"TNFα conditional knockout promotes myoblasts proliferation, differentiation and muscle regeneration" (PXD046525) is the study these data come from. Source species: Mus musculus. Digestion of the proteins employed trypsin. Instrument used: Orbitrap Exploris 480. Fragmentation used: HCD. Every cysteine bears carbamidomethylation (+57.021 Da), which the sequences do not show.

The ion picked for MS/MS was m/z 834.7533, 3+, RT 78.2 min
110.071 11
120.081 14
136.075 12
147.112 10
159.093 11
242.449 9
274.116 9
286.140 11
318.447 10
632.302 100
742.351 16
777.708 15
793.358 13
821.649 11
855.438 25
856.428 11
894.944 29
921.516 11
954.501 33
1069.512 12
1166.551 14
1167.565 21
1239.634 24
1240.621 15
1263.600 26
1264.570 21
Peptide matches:
1. IAAHSFDLVVADPPYLSEECLR, probability 0.90
Mods: only the fixed ones | Formula: C112H172N28O35S | Calculated monoisotopic mass: 2501.2261 Da | Precursor mass error: +4.8 ppm | Share of listed intensity explained: 63% | From protein: EEF1A lysine methyltransferase 1 (Eef1akmt1, Q9CY45) | Position in protein: 130-151
Annotated peaks:
110.071 imm. H
120.081 imm. F
136.075 imm. Y
286.140 internal VAD
632.302 y10^2+
742.351 b7
793.358 y6
855.438 b8
954.501 b9
1069.512 y8
1166.551 y9
1239.634 b12
1263.600 y10